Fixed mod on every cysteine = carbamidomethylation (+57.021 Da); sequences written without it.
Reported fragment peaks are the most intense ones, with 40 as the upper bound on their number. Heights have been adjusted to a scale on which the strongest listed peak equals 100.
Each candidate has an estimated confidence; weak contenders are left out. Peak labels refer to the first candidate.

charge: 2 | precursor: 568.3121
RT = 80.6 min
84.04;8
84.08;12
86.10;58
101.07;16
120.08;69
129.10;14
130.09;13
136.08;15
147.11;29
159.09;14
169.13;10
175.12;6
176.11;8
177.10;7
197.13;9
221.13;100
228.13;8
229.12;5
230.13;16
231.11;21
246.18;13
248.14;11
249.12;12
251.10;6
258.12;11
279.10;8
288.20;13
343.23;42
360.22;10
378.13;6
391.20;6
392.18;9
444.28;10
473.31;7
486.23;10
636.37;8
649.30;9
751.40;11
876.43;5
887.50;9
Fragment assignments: 147.11 y1 +K, 246.18 y2 +V, 343.23 y3 +P, 444.28 y4 +T, 887.50 y8, 249.12 b2 +TF, 129.10 y1-18, 130.09 y1-17, 231.11 b2-18, 221.13 a2, 169.13 PV-28 internal, 197.13 PV internal, 84.08 immonium K-17, 86.10 immonium L/I, 120.08 immonium F, 159.09 immonium W
Suggested sequence: TFSGIWTPVK
Probability correct: 99%
Mods: none
Formula: C55H82N12O14
Calculated monoisotopic mass: 1134.6073 Da
Error: +2.0 ppm
Bonds covered: 5 of 9
Source protein: Chloramphenicol acetyltransferase (cat, P00485)
Position in protein: 96-105
Measured neutral mass: 1134.610 Da

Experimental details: The biological material was derived from Staphylococcus aureus. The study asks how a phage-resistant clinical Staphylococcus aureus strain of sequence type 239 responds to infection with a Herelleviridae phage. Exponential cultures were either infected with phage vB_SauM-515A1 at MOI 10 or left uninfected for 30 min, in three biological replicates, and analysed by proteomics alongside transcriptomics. Recorded for this sample: strain: SA191REV (sequence type 239); material: cells; medium: LB. The proteins had been digested by trypsin. Instrument: Q Exactive HF.